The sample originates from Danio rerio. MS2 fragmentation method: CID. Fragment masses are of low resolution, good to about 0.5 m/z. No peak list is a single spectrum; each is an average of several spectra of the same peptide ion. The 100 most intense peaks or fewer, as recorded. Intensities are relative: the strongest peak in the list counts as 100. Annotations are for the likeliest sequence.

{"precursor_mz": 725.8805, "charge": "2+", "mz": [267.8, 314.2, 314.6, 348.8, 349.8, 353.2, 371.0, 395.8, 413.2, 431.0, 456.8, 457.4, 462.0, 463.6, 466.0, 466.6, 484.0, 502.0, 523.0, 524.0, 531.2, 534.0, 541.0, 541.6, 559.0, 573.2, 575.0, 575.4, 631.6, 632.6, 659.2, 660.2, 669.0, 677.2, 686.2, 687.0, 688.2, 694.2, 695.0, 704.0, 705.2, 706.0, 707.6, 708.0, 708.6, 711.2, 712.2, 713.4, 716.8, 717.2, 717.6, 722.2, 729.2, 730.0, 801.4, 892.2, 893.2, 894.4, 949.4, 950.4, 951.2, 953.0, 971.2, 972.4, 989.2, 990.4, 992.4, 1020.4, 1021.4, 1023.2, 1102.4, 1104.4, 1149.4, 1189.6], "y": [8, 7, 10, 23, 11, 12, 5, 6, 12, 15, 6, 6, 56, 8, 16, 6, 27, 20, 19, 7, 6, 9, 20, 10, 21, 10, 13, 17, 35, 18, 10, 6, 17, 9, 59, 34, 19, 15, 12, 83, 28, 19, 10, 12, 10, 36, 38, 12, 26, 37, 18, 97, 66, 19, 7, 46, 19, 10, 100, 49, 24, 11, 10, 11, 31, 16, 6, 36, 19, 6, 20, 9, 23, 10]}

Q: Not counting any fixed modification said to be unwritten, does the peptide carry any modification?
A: No reportable modification.

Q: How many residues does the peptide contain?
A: 14 residues in total.

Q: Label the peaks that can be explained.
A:
y9 949.4
b7 722.2
y7 729.2
y4 462.0
y9 M+1 950.4
y8 892.2
y10 1020.4
y12^2 631.6
b10 989.2
b5-18 484.0
precursor-18^2 716.8
y11 1149.4
y3 348.8
b6 559.0
b11 1102.4
b6-18 541.0
b5 502.0
y8 M+1 893.2
y10 M+1 1021.4
b4 431.0
y5 575.0
b10-18 971.2
b8-18 801.4
a6 531.2

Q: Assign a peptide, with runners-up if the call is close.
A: {"STIEAGYPGILSSR": 0.99}

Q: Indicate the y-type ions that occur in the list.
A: y3, y4, y5, y7, y8, y9, y10, y11 and y12.

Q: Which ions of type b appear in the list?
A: b4, b5, b6, b7, b10 and b11.